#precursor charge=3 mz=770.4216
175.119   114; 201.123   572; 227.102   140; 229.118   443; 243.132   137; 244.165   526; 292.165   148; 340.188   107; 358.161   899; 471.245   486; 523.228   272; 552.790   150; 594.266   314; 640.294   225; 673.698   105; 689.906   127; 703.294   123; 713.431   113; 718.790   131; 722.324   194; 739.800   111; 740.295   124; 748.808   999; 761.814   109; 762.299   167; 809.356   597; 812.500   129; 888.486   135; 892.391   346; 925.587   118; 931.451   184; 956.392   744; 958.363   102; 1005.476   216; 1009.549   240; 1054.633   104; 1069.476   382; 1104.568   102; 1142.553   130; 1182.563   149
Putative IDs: {"KYPELANDPNLELVQNKVPK": "fairly confident"}
Elemental formula: C104H169N27O32; Explained intensity: 17%; Bond coverage: 8 of 19; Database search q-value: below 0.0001; Organism: Ectocarpus siliculosus; Precursor neutral mass: 2308.243 Da
Peak identities:
| m/z | ion |
|---|---|
| 244.165 | y2 |
| 1009.549 | y18(2+) |
| 931.451 | b8 |
| 292.165 | b2 |
| 1142.553 | b10 |
| 812.500 | y7 |
| 689.906 | y12(2+) |
| 925.587 | y8 |
| 713.431 | y6 |
| 1054.633 | y9 |
Likely co-fragmented peptide: DIELIM[+15.9949]SQASC[+57.0215]TR, charge 2, m/z 770.36; its peaks: y1 175.119, b2 229.118, b3 358.161, b4 471.245, y4 523.228, y5 594.266, y6 722.324, y7 809.356, y8 956.392, y9 1069.476, y10 1182.563

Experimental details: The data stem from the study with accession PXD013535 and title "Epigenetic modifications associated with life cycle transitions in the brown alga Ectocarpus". Species of origin: Ectocarpus siliculosus. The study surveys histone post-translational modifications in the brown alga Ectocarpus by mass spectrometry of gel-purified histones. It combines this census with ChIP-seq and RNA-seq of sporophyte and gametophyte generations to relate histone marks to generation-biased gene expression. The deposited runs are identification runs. Peptides were produced with trypsin as the protease. Precursors were fragmented using HCD; instrument: Q Exactive HF-X.